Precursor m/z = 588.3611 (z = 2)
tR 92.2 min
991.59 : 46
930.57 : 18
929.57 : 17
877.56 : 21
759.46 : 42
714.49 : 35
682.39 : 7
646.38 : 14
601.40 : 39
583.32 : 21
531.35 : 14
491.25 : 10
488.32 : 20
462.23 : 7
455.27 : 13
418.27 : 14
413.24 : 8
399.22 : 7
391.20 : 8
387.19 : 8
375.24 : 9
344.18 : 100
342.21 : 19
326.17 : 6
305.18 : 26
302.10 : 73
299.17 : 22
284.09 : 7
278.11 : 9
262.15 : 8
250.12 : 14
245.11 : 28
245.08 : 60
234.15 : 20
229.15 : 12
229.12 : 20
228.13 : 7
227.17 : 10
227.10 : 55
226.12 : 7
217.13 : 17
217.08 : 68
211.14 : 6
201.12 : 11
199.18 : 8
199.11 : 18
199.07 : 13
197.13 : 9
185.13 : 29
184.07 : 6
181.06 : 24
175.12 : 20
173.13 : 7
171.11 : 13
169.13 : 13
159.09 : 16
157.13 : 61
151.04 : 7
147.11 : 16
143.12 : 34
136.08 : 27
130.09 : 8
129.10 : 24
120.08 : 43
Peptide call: AINYLILLSR
Conf.: 0.99
Monoisotopic mass: 1174.7074 Da
Error: +0.2 ppm
Intensity explained: 25%
Bonds covered: 8 of 9
Precursor neutral mass: 1174.708 Da
Stretches of unproven order: A1-I2
Matched peaks: imm. Y at 136.08; a2 at 157.13; y1 at 175.12; b2 at 185.13; y2 at 262.15; b3 at 299.17; y3 at 375.24; internal-INY at 391.20; b4 at 462.23; y4 at 488.32; y5 at 601.40; y6 at 714.49; y7 at 877.56; y8 at 991.59
Further peaks fit a co-eluting peptide: DEGILDLLASK [z=2] - y1 at 147.11; y2 at 234.15; b2 at 245.08; b3 at 302.10; y3 at 305.18; y4 at 418.27; y5 at 531.35; y6 at 646.38; y7 at 759.46; y9 at 929.57

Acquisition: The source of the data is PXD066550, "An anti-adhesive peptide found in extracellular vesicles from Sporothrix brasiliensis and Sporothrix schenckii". The sample analysed here came from Sporothrix sp. EVs lyophilized, bead-lysed in 8 M urea, reduced (DTT), alkylated (iodoacetamide), trypsin-digested, stage-tip desalted; nanoLC C18 90-min gradient on Orbitrap Exploris 480, DDA with HCD. Enzymatic digestion was performed using trypsin. The fragmentation method was HCD, and the measurements were made on Orbitrap Exploris 480.